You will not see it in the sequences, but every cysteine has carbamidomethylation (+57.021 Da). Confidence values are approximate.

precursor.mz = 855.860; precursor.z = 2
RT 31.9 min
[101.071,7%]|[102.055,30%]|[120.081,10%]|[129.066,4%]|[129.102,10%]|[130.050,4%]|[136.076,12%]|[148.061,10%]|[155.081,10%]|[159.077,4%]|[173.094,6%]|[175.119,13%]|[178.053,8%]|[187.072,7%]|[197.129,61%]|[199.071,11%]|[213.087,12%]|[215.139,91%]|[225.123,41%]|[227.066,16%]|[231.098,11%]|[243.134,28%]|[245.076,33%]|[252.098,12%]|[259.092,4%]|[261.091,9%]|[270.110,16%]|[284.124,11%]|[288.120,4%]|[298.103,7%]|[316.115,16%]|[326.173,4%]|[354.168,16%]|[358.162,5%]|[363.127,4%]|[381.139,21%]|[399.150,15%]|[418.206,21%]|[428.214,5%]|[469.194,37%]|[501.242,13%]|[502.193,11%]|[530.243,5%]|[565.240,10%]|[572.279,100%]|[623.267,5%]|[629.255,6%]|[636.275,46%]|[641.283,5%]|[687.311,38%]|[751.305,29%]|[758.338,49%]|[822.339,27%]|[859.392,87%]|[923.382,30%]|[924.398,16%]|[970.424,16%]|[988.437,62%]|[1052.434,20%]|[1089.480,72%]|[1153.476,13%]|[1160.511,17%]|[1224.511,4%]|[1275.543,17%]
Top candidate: ELEDATETADAM(ox)NRE - almost certain
Mods: oxidation on M12
Calculated mass: 1709.7050 Da
Matched intensity: 69%
Protein match: Myosin-9 (Myh9, Q8VDD5)
Taxon: Mus musculus
Measured neutral mass: 1709.705 Da
Peak identities: y1 +E at 148.061, y3 +NR at 418.206, y4 +M(ox) at 565.240, y5 +A at 636.275, y6 +D at 751.305, y7 +A at 822.339, y8 +T at 923.382, y9 +E at 1052.434, y10 +T at 1153.476, y11 +A at 1224.511, b2 +EL at 243.134, y1-H2O at 130.050, y4-CH4SO at 501.242, y5-CH4SO at 572.279, y7-CH4SO at 758.338, y8-CH4SO at 859.392, y9-CH4SO at 988.437, y10-CH4SO at 1089.480, y11-CH4SO at 1160.511, y12-CH4SO at 1275.543, b2-H2O at 225.123, b3-H2O at 354.168, b4-H2O at 469.194, b6-H2O at 641.283, a1 at 102.055, a2 at 215.139, int. DAT-H2O at 270.110, int. DAT at 288.120, int. EDA-H2O at 298.103, int. EDA at 316.115, int. LED at 358.162

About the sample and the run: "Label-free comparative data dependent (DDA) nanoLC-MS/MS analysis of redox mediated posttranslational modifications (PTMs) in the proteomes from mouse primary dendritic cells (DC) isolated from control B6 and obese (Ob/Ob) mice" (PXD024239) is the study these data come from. The analysed material came from Mus musculus. Proteolytic enzyme: trypsin. MS used: Q Exactive HF.